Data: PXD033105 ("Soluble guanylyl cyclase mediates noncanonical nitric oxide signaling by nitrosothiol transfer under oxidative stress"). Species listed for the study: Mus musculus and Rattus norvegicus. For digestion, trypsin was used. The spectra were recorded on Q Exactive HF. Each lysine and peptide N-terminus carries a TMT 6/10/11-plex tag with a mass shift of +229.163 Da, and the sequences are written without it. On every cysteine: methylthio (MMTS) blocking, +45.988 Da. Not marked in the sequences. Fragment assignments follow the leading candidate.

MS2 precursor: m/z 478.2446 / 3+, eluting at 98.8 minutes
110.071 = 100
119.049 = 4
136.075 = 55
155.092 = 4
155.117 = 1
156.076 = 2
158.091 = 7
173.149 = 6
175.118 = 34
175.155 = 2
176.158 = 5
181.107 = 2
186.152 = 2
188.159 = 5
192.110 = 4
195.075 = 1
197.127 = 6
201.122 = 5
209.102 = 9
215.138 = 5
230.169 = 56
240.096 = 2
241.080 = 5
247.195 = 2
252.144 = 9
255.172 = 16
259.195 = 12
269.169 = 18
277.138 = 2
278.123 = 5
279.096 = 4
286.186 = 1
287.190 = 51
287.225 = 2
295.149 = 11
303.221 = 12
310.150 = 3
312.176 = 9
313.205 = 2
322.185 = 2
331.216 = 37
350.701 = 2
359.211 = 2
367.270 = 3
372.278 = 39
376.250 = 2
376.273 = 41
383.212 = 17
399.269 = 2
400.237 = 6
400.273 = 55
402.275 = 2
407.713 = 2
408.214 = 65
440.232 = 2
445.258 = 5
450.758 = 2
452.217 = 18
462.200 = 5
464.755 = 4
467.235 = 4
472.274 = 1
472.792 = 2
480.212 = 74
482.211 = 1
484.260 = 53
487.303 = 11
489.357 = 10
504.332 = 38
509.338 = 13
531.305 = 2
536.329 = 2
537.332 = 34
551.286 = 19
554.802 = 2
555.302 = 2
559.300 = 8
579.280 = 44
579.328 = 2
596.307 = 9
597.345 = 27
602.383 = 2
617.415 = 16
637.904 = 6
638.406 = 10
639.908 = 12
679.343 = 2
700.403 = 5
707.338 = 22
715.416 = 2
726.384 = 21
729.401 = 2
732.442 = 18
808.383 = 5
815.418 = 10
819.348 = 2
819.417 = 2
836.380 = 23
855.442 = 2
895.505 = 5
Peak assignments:
175.118 → y1
312.176 → y2
383.212 → y3
192.110 → y3^2
484.260 → y4
597.345 → y5
726.384 → y6
331.216 → b1
480.212 → b2
579.280 → b3
707.338 → b4
836.380 → b5
158.091 → y1-NH3
295.149 → y2-NH3
467.235 → y4-NH3
579.328 → y5-H2O
462.200 → b2-H2O
819.348 → b5-NH3
303.221 → a1
452.217 → a2
551.286 → a3
679.343 → a4
808.383 → a5
181.107 → internal AH-CO
197.127 → internal IT-H2O
209.102 → internal AH
215.138 → internal IT
310.150 → internal TAH
110.071 → Imm-H
230.169 → whole tag
Ranked matches:
* TCVQEITAHR: near certain
PTMs: only the fixed ones; Explained intensity: 48%